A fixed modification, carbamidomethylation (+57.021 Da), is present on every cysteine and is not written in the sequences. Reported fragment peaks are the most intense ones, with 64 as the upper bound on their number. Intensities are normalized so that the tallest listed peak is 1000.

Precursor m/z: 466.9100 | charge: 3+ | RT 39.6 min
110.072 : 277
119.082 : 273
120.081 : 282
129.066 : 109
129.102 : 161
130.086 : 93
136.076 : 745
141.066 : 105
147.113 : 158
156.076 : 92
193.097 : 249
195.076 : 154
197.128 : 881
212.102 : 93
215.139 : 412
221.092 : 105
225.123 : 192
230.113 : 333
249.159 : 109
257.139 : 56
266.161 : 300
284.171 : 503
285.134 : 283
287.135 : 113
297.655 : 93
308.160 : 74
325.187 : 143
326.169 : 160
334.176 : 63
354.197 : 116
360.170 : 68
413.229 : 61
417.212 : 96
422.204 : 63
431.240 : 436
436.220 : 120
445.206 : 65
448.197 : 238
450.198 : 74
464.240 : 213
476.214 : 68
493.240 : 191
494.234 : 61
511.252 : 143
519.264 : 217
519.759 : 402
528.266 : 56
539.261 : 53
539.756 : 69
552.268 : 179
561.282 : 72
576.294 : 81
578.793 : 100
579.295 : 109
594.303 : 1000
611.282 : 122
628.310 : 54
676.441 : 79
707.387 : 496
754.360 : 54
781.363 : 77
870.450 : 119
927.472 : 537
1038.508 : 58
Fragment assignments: 594.303 y4 | 136.076 immonium Y | 927.472 y7 | 284.171 y2 | 707.387 y5 | 431.240 y3 | 215.139 a2 | 519.759 y8-NH3 2+ | 230.113 internal-TQ | 266.161 y2-H2O | 285.134 internal-FH | 120.081 immonium F | 110.072 immonium H | 193.097 internal-GY-CO | 448.197 internal-YFH | 464.240 y7 2+ | 225.123 b2-H2O | 129.102 y1-H2O | 326.169 b3-H2O | 147.113 y1 | 511.252 b5-H2O | 870.450 y6 | 354.197 y5 2+ | 287.135 internal-TQG | 579.295 y9 2+ 13C | 221.092 internal-GY | 578.793 y9 2+ | 130.086 y1-NH3 | 212.102 internal-TQ-H2O | 297.655 y4 2+ | 576.294 y4-H2O | 450.198 internal-TQGY | 561.282 internal-IYFH | 334.176 internal-GYI | 413.229 y3-H2O | 1038.508 y8-NH3 | 257.139 internal-FH-CO | 528.266 y8 2+
Candidate: ELTQGYIYFHK
Certainty: 0.90
Alternative assignments: none
Mods: none; Chemical formula: C67H95N15O18; Theoretical neutral mass: 1397.6980 Da; Precursor error: +7.3 ppm; Intensity explained: 72%; Backbone bonds with an ion: 9 of 10; Organism: Homo sapiens

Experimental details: Origin (species): Homo sapiens. Fragmentation | HCD.